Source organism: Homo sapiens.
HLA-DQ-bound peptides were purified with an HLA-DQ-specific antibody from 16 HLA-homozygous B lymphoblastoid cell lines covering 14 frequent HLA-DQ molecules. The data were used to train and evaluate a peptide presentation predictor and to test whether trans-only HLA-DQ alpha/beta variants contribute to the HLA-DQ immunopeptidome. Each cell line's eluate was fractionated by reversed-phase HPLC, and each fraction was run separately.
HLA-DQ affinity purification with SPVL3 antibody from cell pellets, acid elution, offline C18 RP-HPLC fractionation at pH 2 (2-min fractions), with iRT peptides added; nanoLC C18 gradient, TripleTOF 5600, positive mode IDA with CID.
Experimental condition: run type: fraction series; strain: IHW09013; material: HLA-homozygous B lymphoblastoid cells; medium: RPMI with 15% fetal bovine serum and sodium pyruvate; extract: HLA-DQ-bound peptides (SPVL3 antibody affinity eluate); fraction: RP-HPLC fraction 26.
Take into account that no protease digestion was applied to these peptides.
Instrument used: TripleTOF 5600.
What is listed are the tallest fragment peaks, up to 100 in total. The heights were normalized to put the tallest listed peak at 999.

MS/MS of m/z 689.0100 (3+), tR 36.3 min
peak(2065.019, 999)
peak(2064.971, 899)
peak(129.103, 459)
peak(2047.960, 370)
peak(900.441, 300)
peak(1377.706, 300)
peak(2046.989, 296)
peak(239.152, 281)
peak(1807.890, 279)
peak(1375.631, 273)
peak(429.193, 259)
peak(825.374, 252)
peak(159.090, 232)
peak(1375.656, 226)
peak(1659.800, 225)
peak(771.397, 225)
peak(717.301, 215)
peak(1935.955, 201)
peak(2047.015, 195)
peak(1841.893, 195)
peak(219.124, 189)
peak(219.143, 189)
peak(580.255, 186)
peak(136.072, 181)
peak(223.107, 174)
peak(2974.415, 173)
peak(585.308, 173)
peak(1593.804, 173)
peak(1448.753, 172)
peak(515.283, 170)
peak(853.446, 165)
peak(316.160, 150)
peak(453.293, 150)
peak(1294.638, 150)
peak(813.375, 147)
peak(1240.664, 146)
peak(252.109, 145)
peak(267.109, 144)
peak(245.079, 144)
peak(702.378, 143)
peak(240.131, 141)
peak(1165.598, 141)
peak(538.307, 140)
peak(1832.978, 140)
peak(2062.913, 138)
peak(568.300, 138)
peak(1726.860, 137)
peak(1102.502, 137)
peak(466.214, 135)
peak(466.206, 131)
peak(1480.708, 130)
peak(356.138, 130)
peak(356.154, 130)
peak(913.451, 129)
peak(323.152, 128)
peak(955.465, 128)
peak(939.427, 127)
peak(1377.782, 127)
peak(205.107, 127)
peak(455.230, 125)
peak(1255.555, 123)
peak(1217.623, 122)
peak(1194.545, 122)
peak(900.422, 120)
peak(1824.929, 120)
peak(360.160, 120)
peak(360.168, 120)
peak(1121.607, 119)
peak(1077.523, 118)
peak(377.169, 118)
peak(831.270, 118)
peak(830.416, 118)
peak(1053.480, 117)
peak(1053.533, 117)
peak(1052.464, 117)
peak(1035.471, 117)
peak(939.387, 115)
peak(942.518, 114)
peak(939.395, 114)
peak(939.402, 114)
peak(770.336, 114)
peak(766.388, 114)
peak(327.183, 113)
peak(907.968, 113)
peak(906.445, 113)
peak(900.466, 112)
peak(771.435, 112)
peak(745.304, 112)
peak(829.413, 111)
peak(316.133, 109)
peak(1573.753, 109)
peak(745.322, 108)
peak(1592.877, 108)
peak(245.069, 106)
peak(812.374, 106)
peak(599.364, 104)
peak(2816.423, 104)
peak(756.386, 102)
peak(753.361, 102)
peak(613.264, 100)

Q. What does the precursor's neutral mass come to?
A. Neutral mass: 2064.008 Da; formula: (m/z − 1.00728) × 3.

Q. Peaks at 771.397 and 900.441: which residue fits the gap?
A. The spacing comes out at 129.044. That corresponds to glutamate (E), residue mass 129.043.

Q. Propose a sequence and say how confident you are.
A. KEDVIWELLNHAQEHFG
Probability: 0.99

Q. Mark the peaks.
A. 159.090 is W immonium, 223.107 is y2, 240.131 is b2-H2O, 323.152 is int. NHA, 356.138 is b3-NH3, 360.168 is y3, 455.230 is b4-NH3, 466.206 is int. HAQE, 568.300 is b5-NH3, 585.308 is b5, 771.397 is b6, 825.374 is y7, 853.446 is b14++, 900.441 is b7, 913.451 is b15-NH3++, 939.402 is y8, 1035.471 is y9-NH3, 1052.464 is y9, 1053.480 is y9 iso1, 1165.598 is y10, 1240.664 is b10, 1294.638 is y11, 1377.706 is b11, 1448.753 is b12, 1480.708 is y12, 1593.804 is y13, 1807.890 is y15, 1824.929 is b15-H2O, 2065.019 is precursor

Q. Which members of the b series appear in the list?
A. b5, b6, b7, b10, b11, b12 and b14.

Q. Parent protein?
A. Serotransferrin (TF, Q29443, Bos taurus), residues 282 to 298.

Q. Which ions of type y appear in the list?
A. y2, y3, y7, y8, y9, y10, y11, y12, y13 and y15.

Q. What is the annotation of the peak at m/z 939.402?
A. Assignment for m/z 939.402: y8, i.e. the last 8 residues (NHAQEHFG), charge 1+.